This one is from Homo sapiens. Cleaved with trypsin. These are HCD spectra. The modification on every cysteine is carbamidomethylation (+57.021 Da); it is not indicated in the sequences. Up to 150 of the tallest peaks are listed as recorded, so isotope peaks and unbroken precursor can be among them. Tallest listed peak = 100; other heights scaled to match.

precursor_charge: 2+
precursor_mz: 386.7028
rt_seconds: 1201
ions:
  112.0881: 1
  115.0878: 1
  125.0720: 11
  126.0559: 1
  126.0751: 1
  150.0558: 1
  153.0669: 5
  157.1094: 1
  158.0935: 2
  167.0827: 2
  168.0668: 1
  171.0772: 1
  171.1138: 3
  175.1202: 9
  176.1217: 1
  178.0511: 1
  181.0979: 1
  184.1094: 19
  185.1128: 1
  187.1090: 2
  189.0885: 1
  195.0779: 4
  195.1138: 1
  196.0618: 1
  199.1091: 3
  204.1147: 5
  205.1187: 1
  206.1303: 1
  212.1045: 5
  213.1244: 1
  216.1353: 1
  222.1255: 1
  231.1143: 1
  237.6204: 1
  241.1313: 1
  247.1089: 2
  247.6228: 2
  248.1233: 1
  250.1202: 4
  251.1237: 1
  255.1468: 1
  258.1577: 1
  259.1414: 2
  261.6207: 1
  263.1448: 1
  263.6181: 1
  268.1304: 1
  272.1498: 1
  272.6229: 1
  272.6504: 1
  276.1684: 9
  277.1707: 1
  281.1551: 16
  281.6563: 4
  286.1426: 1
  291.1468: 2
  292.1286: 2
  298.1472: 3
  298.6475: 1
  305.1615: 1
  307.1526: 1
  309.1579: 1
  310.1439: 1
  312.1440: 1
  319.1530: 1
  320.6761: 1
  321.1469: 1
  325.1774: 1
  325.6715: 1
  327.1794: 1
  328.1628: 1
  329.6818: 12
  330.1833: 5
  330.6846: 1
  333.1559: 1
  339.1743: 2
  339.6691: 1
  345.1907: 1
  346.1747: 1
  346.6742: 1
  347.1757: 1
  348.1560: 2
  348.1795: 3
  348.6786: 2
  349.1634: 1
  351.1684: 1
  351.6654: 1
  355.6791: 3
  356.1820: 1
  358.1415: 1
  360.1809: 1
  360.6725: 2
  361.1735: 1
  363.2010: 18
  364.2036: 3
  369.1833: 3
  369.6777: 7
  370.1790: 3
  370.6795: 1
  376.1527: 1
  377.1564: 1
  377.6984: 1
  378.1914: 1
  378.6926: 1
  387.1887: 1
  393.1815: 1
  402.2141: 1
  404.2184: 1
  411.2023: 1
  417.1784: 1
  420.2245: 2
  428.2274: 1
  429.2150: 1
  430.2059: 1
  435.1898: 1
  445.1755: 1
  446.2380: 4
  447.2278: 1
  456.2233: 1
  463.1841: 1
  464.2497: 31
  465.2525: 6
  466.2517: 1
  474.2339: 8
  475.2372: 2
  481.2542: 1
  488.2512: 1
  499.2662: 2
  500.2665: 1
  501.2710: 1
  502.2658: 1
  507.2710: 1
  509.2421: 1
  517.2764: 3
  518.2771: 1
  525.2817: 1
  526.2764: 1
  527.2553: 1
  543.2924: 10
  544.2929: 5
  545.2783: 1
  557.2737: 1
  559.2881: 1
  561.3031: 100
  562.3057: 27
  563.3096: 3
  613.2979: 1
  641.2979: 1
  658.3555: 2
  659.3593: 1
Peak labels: [(561.30, "y5"), (464.25, "y4"), (562.31, "y5 13C"), (184.11, "a2"), (363.20, "y3"), (281.16, "y5 2+"), (329.68, "y6 2+"), (543.29, "y5-H2O"), (175.12, "y1"), (276.17, "y2"), (465.25, "y4 13C"), (544.29, "y5-H2O 13C"), (212.10, "b2"), (330.18, "y6 2+ 13C"), (281.66, "y5 2+ 13C"), (446.24, "y4-H2O"), (195.08, "b2-NH3"), (171.11, "int. PT-CO"), (364.20, "y3 13C"), (563.31, "y5 13C2"), (199.11, "int. PT"), (158.09, "y1-NH3"), (292.13, "b3-NH3"), (658.36, "y6"), (291.15, "b3-H2O"), (259.14, "y2-NH3"), (346.17, "y3-NH3"), (185.11, "a2 13C"), (345.19, "y3-H2O"), (268.13, "int. PTS-H2O"), (447.23, "y4-NH3"), (320.68, "y6-H2O 2+"), (272.15, "y5-H2O 2+"), (378.19, "p-NH3 2+"), (277.17, "y2 13C"), (387.19, "int. PTST"), (176.12, "y1 13C"), (181.10, "int. PT-H2O"), (347.18, "y3-NH3 13C"), (189.09, "int. TS"), (377.70, "p-H2O 2+"), (112.09, "immonium R-NH3"), (195.11, "int. PP"), (330.68, "y6 2+ 13C2"), (659.36, "y6 13C"), (286.14, "int. PTS"), (258.16, "y2-H2O"), (171.08, "int. TS-H2O"), (157.11, "y1-H2O"), (272.65, "y5-H2O 2+ 13C"), (309.16, "b3"), (466.25, "y4 13C2"), (378.69, "p-NH3 2+ 13C"), (393.18, "b4-NH3")]
Candidate peptides:
- NPPTSTR [99%]
Modifications: none
Mass error: +4.6 ppm
Explained intensity: 71%
Protein match: Amyloid-beta A4 precursor protein-binding family A member 3 (APBA3, O96018)
Protein's organism: Homo sapiens
Observed mass: 771.391 Da